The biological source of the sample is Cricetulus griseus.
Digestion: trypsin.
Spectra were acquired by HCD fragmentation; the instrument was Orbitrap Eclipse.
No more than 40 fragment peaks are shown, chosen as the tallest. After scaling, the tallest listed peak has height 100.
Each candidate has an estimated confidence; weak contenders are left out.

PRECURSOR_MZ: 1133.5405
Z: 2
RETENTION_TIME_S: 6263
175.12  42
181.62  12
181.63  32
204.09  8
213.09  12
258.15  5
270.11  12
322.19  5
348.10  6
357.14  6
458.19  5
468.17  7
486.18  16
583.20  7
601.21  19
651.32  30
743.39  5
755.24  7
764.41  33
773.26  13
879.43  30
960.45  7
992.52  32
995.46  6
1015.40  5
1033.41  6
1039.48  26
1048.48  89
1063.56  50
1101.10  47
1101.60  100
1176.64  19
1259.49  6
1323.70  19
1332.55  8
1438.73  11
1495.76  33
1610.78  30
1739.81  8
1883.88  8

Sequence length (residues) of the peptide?
22 residues long.

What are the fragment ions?
y1 (175.12) | internal-PD (213.09) | internal-PDG (270.11) | y2 (322.19) | internal-PDGS (357.14) | internal-PDGSE (486.18) | internal-PDGSEN(deam) (601.21) | y6 (651.32) | y7 (764.41) | y8 (879.43) | y9 (992.52) | y20-18^2 (1039.48) | y20^2 (1048.48) | y10 (1063.56) | y11 (1176.64) | y12 (1323.70) | y13 (1438.73) | y14 (1495.76) | y15 (1610.78) | y18 (1883.88)

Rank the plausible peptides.
1. GIPDGSEN(deam)GDFLALDLGGTNFR (prob. 0.99)

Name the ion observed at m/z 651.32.
m/z 651.32 is labelled y6, which refers to the last 6 residues (GGTNFR), charge 1+.

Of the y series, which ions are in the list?
y1, y2, y6, y7, y8, y9, y10, y11, y12, y13, y14, y15, y18 and y20.

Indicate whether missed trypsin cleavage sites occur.
No site was missed.

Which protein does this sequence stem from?
hexokinase (Hk1, A0A8C2LWA1), residues 542 to 563 (not unique: other genes encoding it, 1).